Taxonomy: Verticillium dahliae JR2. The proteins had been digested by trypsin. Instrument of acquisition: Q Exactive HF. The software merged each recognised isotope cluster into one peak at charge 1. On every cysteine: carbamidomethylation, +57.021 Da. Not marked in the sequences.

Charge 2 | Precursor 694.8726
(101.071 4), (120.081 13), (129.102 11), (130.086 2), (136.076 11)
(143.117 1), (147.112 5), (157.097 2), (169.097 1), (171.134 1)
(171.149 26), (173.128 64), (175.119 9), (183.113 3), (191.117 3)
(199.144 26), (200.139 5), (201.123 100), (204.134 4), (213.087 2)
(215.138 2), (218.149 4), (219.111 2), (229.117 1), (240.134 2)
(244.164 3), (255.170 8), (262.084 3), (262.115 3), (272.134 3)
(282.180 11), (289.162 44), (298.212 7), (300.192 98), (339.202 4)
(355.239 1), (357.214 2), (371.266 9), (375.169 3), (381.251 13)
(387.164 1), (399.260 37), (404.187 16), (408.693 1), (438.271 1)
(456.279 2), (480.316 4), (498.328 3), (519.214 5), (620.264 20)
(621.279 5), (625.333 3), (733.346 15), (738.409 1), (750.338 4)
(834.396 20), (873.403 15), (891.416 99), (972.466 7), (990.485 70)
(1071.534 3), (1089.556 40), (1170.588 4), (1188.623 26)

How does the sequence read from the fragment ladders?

The 2+ precursor ion, m/z 694.8726, has neutral mass 1387.731 Da.

From a start of water plus a proton (19.018), the y ions read from the C-terminal end:
y1 175.119: +156.101 = R
y2 289.162: +114.043 = N
y3 404.187: +115.025 = D
y4 519.214: +115.027 = D
y5 620.264: +101.050 = T
y6 733.346: +113.082 = L/I
y7 834.396: +101.050 = T
y8 891.416: +57.020 = G
y9 990.485: +99.069 = V
y10 1089.556: +99.071 = V
y11 1188.623: +99.067 = V
Step from the final y ion to the whole peptide (MH+): 200.11 = perhaps L/I + S, or T + V (order unknown)

Beginning at a proton (1.007), read the b ions from the N-terminus:
b2 201.123: +200.116 = perhaps L/I + S, or T + V (order unknown)
b3 300.192: +99.069 = V
b4 399.260: +99.068 = V
b5 498.328: +99.068 = V

Combined: [200.116 Da]VVVGTLTDDNR. These steps give only the mass of each gap. L = Leu or Ile.

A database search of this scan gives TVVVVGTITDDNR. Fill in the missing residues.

200.116 = TV (calculated 200.116)
Total: 1387.731 Da calculated, 1387.731 Da from the precursor.

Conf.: almost certain
Explained peaks:
| m/z | ion |
|---|---|
| 129.10 | int(VG-CO) |
| 157.10 | int(VG) |
| 171.15 | int(VV-CO) |
| 173.13 | a(2) |
| 175.12 | y(1) |
| 183.11 | b(2)-H2O |
| 199.14 | int(VV) |
| 201.12 | b(2) |
| 215.14 | int(TI) |
| 272.13 | y(2)-NH3 |
| 282.18 | b(3)-H2O |
| 289.16 | y(2) |
| 298.21 | int(VVV) |
| 300.19 | b(3) |
| 357.21 | int(VVGT) |
| 371.27 | a(4) |
| 381.25 | b(4)-H2O |
| 387.16 | y(3)-NH3 |
| 399.26 | b(4) |
| 404.19 | y(3) |
| 408.69 | y(7)-H2O++ |
| 480.32 | b(5)-H2O |
| 498.33 | b(5) |
| 519.21 | y(4) |
| 620.26 | y(5) |
| 733.35 | y(6) |
| 834.40 | y(7) |
| 873.40 | y(8)-H2O |
| 891.42 | y(8) |
| 972.47 | y(9)-H2O |
| 990.49 | y(9) |
| 1071.53 | y(10)-H2O |
| 1089.56 | y(10) |
| 1188.62 | y(11) |